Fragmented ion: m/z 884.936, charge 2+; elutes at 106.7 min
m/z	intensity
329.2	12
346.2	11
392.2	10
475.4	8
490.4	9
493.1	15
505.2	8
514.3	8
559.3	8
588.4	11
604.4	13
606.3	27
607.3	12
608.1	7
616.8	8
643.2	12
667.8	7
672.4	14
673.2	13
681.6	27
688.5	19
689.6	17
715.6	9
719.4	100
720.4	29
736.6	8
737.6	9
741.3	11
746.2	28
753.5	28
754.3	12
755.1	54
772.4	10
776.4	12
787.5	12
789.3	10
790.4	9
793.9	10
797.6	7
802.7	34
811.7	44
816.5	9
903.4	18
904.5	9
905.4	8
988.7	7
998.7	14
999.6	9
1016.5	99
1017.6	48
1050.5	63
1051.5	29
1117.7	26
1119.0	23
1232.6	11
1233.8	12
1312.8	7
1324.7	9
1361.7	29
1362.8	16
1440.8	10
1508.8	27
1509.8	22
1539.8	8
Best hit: TQVKFDPSITDEFLE [firm]
Modifications: none; Elemental formula: C80H121N17O28; Protein: dTTP/UTP pyrophosphatase (SPAC3G6.03c, O14141); Position in protein: 167-181; Species: Schizosaccharomyces pombe; Precursor neutral mass: 1767.857 Da
Peaks accounted for: 329.2 = b3 | 559.3 = b10^2+ | 604.4 = b5 | 608.1 = b11-H2O^2+ | 681.6 = b12^2+ | 719.4 = b6 | 720.4 = b6 M+1 | 753.5 = y6 | 754.3 = y6 M+1 | 755.1 = b13^2+ | 811.7 = b14^2+ | 816.5 = b7 | 903.4 = b8 | 904.5 = b8 M+1 | 988.7 = a9 | 998.7 = b9-H2O | 1016.5 = b9 | 1017.6 = b9 M+1 | 1050.5 = y9 | 1051.5 = y9 M+1 | 1117.7 = b10 | 1232.6 = b11 | 1312.8 = y11 | 1361.7 = b12 | 1362.8 = b12 M+1 | 1440.8 = y12 | 1508.8 = b13 | 1509.8 = b13 M+1 | 1539.8 = y13

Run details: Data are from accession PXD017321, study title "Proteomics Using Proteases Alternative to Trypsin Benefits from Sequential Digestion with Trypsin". The origin of the sample is Schizosaccharomyces pombe OY26. Recorded for this sample: strain: oy26; material: whole cell lysate; extract: in-gel digest with GluC. Proteins were subjected to digestion with Glu-C. Spectra were acquired by CID fragmentation; the instrument was LTQ Orbitrap Elite. MS2 resolution: low (0.5 m/z tolerance).